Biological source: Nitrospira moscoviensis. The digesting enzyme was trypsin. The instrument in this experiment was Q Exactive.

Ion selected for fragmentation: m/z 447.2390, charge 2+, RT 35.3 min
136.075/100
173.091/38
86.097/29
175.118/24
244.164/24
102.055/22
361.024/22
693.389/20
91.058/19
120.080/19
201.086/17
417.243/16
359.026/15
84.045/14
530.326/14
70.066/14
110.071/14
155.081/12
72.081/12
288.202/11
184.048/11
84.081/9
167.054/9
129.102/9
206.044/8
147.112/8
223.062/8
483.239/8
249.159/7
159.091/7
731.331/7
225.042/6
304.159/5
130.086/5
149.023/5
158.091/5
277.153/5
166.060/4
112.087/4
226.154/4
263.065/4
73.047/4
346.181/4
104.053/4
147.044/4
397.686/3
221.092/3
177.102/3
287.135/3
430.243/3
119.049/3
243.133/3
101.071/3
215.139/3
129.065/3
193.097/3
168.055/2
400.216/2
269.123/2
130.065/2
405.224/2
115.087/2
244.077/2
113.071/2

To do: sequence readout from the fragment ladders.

In neutral form, the 2+ precursor at m/z 447.2390 has a mass of 892.463 Da.

y-ion series, C-terminus onward, starting at 19.018 (water plus a proton):
y1 175.118: +156.100 = R
y2 304.159: +129.041 = E
y3 417.243: +113.084 = L/I
y4 530.326: +113.083 = L/I
y5 693.389: +163.063 = Y
Between the last y ion and the whole peptide (MH+): 200.08 = a gap (could be A + E, or C + P, in either order)

That gives <200.08>YLLER; these steps do not settle the rest. Leu and Ile weigh the same, so both are written L.

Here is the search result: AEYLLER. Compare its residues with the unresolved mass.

Gap 200.08 -> AE (200.080)
The peptide's calculated mass is 892.465 Da.

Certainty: very high, 99%
Assigned peaks:
84.045	imm(E-H2O)
86.097	imm(L/I)
102.055	imm(E)
112.087	imm(R-NH3)
136.075	imm(Y)
158.091	y1-NH3
173.091	a2
175.118	y1
201.086	b2
215.139	int(LE-CO)
243.133	int(LE)
249.159	int(YL-CO)
277.153	int(YL)
287.135	y2-NH3
304.159	y2
400.216	y3-NH3
417.243	y3
530.326	y4
693.389	y5